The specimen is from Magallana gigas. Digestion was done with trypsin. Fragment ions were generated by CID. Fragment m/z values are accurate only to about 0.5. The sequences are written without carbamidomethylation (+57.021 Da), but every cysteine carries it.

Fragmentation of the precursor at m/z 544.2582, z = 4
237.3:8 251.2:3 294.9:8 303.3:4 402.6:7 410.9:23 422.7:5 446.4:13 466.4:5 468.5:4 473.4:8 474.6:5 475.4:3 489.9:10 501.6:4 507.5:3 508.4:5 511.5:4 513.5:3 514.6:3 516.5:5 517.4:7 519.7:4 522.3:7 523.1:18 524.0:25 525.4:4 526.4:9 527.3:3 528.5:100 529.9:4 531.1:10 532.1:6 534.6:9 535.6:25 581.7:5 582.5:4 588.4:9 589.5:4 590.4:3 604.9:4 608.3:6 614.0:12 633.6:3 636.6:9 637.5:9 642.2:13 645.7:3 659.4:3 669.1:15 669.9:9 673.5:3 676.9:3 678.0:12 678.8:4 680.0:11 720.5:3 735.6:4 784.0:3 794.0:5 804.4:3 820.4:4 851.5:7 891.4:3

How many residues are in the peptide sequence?
19 amino acid residues.

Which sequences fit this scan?
  HLKDNPDQM(ox)TSSSEDGIKR - almost certain

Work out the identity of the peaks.
b7++ = 410.9, y14+++ = 523.1, y8++ or y12-H2O+++ = 446.4, b11++ or y17+++ = 642.2, y12++ = 678.0, y11++ = 614.0, y18+++ = 680.0, y9++ = 489.9, y5 = 588.4, y4 = 473.4, b5 = 608.3, y5 iso1 = 589.5, y2 = 303.3, b7 = 820.4, y8 = 891.4, y14++ = 784.0, b2 = 251.2, y7 = 804.4

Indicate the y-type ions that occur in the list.
y2, y4, y5, y7, y8, y9, y11, y12, y14 and y18.